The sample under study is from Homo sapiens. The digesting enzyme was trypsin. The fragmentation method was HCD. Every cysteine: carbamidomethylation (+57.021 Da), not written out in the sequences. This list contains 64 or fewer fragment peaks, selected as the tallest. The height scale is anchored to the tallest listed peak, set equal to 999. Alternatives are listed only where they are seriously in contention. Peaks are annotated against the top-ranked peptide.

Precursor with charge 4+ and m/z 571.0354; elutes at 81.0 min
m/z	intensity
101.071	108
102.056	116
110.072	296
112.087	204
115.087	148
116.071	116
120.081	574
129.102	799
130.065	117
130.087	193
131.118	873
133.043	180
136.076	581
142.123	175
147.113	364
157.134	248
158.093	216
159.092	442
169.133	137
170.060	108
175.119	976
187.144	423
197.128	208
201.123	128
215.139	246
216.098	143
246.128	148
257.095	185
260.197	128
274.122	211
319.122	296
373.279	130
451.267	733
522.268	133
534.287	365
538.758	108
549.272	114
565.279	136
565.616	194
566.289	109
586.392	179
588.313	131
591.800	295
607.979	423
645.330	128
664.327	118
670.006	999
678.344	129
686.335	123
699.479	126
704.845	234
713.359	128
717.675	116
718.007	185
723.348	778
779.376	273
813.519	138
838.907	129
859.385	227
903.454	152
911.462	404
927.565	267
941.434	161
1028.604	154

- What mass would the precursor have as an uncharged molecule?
  2280.112 Da, where the mass equals 4 times (m/z − 1.00728).

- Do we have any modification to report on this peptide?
  No reportable modification.

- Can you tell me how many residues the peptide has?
  The peptide has 17 residues.

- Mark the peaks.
  imm E: 102.056
imm R-NH3: 112.087
imm F: 120.081
imm C(cam): 133.043
imm Y: 136.076
y1-NH3: 158.093
imm W: 159.092
y1: 175.119
a2: 246.128
b2: 274.122
y3: 451.267
y12^3: 522.268
y8^2: 534.287
y4-NH3: 549.272
y13^3: 565.279
y13^3 13C: 565.616
y4: 566.289
y9^2: 591.800
y14^3: 607.979
y15^3: 670.006
y11^2: 704.845
y5: 713.359
y16^3: 723.348
y13-NH3^2: 838.907
y7: 911.462

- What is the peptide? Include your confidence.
  LCWKERPEDRPTFDYLR
Est. probability: 99%

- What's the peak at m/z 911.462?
  For m/z 911.462, the assignment is y7: the last 7 residues (PTFDYLR), charge 1+.